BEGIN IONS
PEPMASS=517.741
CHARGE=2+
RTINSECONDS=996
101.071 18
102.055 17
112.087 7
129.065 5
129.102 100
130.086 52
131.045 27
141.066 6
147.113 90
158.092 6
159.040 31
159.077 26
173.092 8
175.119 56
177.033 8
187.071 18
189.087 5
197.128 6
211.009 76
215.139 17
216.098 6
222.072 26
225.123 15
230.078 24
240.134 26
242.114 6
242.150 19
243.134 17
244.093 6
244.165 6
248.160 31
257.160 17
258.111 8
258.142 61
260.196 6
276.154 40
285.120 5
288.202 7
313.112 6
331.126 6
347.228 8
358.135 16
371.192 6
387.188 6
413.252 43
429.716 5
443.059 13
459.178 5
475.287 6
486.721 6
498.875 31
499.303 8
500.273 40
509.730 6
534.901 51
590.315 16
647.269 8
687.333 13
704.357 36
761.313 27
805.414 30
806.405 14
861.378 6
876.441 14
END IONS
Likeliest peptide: (+43.01)-DATNDQVTK
Confidence: high
Chemical formula: C40H67N13O19
Theoretical neutral mass: 1033.4676 Da
Explained intensity: 40%
Backbone bonds with an ion: 8 of 8
Source protein: Isocitrate dehydrogenase [NADP] cytoplasmic (IDH1, O75874)
Species: Homo sapiens
Measured neutral mass: 1033.467 Da
Assignments:
| m/z | ion |
|---|---|
| 129.102 | y1-H2O |
| 147.113 | y1 |
| 130.086 | y1-NH3 |
| 704.357 | y6 |
| 248.160 | y2 |
| 159.040 | b1 |
| 805.414 | y7 |
| 131.045 | a1 |
| 230.078 | b2 |
| 101.071 | immonium Q |
| 590.315 | y5 |
| 358.135 | internal NDQ |
| 876.441 | y8 |
| 687.333 | y6-NH3 |
| 347.228 | y3 |
| 331.126 | b3 |
| 475.287 | y4 |
| 313.112 | b3-H2O |
| 429.716 | y8-H2O²⁺ |

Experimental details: The sample derives from Homo sapiens. Sample conditions: material: liver tissue; method: LC-MS/MS, Q Exactive HF. The proteins had been digested by trypsin. Tandem mass spectra were obtained by HCD.